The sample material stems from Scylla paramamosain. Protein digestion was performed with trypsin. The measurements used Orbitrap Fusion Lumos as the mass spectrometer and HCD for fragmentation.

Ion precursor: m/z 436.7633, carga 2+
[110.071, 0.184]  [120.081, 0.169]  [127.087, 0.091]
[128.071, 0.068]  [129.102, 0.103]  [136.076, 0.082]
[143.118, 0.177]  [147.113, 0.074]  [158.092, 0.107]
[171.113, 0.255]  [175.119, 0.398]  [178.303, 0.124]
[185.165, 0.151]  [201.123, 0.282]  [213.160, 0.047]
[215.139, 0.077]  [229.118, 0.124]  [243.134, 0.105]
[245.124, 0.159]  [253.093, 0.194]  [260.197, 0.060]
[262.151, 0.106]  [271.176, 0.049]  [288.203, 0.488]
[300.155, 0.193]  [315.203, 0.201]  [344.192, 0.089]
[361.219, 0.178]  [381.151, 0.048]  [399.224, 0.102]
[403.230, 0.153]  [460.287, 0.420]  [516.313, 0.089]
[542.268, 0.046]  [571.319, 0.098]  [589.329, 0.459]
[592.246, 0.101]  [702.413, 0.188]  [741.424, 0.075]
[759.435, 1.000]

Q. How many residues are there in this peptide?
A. 8 residues in total.

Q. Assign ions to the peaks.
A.
m/z 143.12: a2+
m/z 158.09: y1-NH3+
m/z 171.11: b2+
m/z 175.12: y1+
m/z 201.12: internal EV-CO
m/z 215.14: internal LE-CO
m/z 229.12: internal EV
m/z 243.13: internal LE
m/z 245.12: y2-NH3+
m/z 262.15: y2+
m/z 300.16: internal GLE
m/z 344.19: y3-NH3+
m/z 361.22: y3+
m/z 399.22: internal GLEV
m/z 460.29: y4+
m/z 571.32: y5-H2O+
m/z 589.33: y5+
m/z 702.41: y6+
m/z 741.42: y7-H2O+
m/z 759.44: y7+

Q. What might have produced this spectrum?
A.
  IGLEVVSR	very strong, 99%

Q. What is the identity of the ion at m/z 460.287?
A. It is y4+ at m/z 460.287: the last 4 residues (VVSR), charge 1+.

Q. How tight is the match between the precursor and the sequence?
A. By calculation the m/z is 436.7636, which means an error of -0.8 ppm.

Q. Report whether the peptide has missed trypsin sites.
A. None.